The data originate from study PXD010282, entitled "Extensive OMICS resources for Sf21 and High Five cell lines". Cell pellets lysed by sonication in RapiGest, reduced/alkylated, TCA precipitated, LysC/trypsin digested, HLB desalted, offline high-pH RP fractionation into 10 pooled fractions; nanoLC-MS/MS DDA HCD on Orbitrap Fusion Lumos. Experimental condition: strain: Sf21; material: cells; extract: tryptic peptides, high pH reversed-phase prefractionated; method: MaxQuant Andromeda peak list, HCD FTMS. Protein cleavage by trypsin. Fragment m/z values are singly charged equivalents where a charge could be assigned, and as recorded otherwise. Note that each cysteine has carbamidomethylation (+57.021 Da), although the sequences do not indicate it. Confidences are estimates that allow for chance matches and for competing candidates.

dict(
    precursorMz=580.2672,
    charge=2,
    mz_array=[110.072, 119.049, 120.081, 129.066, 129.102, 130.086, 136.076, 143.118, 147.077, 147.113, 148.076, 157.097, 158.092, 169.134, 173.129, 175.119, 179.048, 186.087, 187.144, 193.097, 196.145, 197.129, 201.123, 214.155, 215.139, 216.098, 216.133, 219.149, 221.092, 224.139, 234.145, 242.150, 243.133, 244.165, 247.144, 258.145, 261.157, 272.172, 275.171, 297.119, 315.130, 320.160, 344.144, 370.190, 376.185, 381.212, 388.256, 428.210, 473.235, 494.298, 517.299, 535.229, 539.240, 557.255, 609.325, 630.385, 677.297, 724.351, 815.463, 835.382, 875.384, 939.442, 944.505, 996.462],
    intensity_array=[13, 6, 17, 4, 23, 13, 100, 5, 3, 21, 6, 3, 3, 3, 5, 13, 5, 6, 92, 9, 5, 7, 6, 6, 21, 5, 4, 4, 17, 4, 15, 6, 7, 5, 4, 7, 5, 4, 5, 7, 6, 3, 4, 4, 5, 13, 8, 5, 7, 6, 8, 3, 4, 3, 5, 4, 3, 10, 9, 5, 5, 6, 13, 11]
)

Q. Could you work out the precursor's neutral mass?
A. That works out to 1158.520 Da: (m/z − 1.00728) × 2.

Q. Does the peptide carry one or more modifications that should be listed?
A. No reportable modification.

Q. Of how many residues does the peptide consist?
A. 10 amino acid residues.

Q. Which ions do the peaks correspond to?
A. y1+ (147.11) | y2+ (234.15) | y3+ (381.21) | y4+ (494.30) | y5+ (609.33) | y6+ (724.35) | y8+ (939.44) | y9+ (996.46) | b2+ (221.09) | y1-H2O+ (129.10) | y1-NH3+ (130.09) | y2-H2O+ (216.13) | y7-NH3+ (835.38) | a2+ (193.10) | internal DDL (344.14) | internal DLF (376.19) | imm(F) (120.08) | imm(Y) (136.08)

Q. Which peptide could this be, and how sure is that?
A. YGSQDDLFSK
Probability correct: 99%

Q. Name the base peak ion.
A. mz=136.076; ion=imm(Y); description=the immonium ion of tyrosine

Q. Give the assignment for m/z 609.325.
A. m/z 609.325: y5+, the last 5 residues (DLFSK), charge 1+.

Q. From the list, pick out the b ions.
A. b2.